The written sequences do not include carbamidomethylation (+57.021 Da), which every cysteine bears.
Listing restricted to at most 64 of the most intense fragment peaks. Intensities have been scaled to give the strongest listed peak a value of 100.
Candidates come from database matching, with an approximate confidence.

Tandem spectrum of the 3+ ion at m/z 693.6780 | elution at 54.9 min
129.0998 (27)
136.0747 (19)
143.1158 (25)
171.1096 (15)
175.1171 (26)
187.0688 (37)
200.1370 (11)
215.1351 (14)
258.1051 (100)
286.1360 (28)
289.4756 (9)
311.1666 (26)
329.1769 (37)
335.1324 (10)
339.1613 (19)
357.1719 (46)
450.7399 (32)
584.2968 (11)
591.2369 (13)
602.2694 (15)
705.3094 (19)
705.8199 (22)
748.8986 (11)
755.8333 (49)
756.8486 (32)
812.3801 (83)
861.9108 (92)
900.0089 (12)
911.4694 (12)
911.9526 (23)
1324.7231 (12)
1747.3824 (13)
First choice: ADAVVLTYACDRPETLER [probable, 90%]
Modified residues: only the fixed ones
Precursor error: +0.9 ppm
Matched intensity: 71%
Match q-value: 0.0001
Neutral mass: 2078.012 Da
Annotation: y_1 175.1171, y_7²⁺ 450.7399, y_11²⁺ 705.3094, y_12²⁺ 755.8333, y_13²⁺ 812.3801, y_14²⁺ 861.9108, b_2 187.0688, b_3 258.1051, b_4 357.1719, b_4-H2O 339.1613, a_4 329.1769, int(AV-CO) 143.1158, int(AV) 171.1096, int(LT) 215.1351, int(DAV) 286.1360, immonium Y 136.0747

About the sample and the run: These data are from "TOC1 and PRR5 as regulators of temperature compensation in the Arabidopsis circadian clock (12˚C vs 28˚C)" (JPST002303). Taxonomy: Arabidopsis thaliana. The enzyme used for digestion was trypsin. For these measurements the instrument was Orbitrap Exploris 480 and fragmentation was done by HCD.